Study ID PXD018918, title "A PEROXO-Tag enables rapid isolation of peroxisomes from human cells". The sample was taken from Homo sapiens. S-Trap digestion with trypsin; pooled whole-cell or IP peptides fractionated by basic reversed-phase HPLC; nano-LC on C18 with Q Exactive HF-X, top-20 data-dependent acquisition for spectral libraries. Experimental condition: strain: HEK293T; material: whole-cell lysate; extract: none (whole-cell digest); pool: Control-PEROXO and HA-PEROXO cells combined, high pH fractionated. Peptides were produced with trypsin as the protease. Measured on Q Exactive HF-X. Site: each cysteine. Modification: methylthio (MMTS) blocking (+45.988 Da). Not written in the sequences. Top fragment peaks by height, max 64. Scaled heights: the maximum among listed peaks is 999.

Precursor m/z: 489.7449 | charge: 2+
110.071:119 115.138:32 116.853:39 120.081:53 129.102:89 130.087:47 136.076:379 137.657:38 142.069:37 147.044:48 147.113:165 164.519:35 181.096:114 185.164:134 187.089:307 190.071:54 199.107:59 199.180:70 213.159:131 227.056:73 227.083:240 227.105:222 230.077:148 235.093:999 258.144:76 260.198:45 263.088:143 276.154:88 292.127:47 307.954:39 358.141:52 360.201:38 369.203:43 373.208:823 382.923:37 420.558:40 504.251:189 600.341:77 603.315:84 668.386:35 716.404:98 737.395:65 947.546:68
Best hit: CIIVMPEK
Match confidence: 0.99
Chemical formula: C42H75N9O11S3
Theoretical neutral mass: 977.4748 Da
Share of listed intensity explained: 55%
Cleavages seen: 6 of 7
From protein: Cystathionine beta-synthase (CBS, P35520)
Protein positions: 165-172
Neutral mass: 977.475 Da
Stretches of unproven order: C1-I2
Ions assigned: [(129.102, "y_1-18"), (130.087, "y_1-17"), (147.113, "y_1"), (185.164, "int(IV-28)"), (213.159, "int(IV)"), (235.093, "a_2"), (258.144, "y_2-18"), (263.088, "b_2"), (276.154, "y_2"), (358.141, "int(MPE)"), (373.208, "y_3"), (504.251, "y_4"), (603.315, "y_5"), (716.404, "y_6")]